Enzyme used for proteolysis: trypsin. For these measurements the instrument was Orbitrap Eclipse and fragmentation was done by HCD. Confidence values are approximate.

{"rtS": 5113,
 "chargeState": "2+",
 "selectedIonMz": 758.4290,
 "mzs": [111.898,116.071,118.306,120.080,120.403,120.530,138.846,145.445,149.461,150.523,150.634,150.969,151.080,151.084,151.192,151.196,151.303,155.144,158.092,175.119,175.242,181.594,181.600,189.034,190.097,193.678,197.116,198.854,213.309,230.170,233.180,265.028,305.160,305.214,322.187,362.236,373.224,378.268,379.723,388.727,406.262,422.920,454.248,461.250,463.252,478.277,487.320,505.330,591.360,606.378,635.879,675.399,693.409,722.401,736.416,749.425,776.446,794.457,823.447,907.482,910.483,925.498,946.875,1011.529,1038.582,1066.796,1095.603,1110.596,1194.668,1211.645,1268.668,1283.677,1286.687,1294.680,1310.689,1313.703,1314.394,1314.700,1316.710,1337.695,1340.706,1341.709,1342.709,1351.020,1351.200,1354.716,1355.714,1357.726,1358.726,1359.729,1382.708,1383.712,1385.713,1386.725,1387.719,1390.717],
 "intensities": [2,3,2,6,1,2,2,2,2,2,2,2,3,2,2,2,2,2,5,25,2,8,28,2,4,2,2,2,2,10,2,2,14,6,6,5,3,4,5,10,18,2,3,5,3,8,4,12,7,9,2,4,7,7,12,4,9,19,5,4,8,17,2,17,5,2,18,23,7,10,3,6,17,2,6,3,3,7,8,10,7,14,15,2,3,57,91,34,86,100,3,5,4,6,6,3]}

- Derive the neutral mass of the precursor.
  Computed: 1514.843 Da. Method: (m/z − 1.00728) × 2.

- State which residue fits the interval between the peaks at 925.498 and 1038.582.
  The gap amounts to 113.084; the matching residue is leucine or isoleucine (L/I) at residue mass 113.084.

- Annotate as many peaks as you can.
  - 175.119: y1
- 322.187: y2
- 478.277: y4
- 591.360: y5
- 722.401: y6
- 823.447: y7
- 910.483: y8
- 1011.529: y9
- 1110.596: y10
- 406.262: b1
- 505.330: b2
- 606.378: b3
- 693.409: b4
- 794.457: b5
- 925.498: b6
- 1038.582: b7
- 1095.603: b8
- 1194.668: b9
- 158.092: y1-NH3
- 305.160: y2-NH3
- 461.250: y4-NH3
- 487.320: b2-H2O
- 675.399: b4-H2O
- 776.446: b5-H2O
- 907.482: b6-H2O
- 378.268: a1
- 749.425: p-H2O 2+
- 120.080: imm F
- 305.214: cleaved tag

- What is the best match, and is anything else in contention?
  [TMTpro]-TVTSTMLGVFR
Reliability: secure, 99%

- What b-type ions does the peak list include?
  b1, b2, b3, b4, b5, b6, b7, b8 and b9.

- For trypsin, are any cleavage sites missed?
  Missed sites: 0.